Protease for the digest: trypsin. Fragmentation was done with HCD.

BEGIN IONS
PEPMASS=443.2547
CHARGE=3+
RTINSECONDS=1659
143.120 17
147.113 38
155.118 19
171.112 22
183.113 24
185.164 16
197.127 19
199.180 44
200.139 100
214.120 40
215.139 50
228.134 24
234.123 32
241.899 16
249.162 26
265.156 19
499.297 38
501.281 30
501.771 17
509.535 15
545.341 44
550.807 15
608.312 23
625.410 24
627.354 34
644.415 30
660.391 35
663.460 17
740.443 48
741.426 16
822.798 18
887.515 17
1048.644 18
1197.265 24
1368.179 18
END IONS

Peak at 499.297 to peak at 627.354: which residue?
The residue matching the gap of 128.057 is glutamine (Q), residue mass 128.059.

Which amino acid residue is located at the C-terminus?
K, lysine.

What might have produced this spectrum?
NLVNFLQSHKK
Match confidence: firm

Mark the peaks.
147.113 = y1; 499.297 = y4; 627.354 = y5; 740.443 = y6; 887.515 = y7; 501.281 = y8(2+); 550.807 = y9(2+); 228.134 = b2; 200.139 = a2

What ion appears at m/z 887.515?
m/z 887.515 is due to y7, that is, the last 7 residues (FLQSHKK), charge 1+.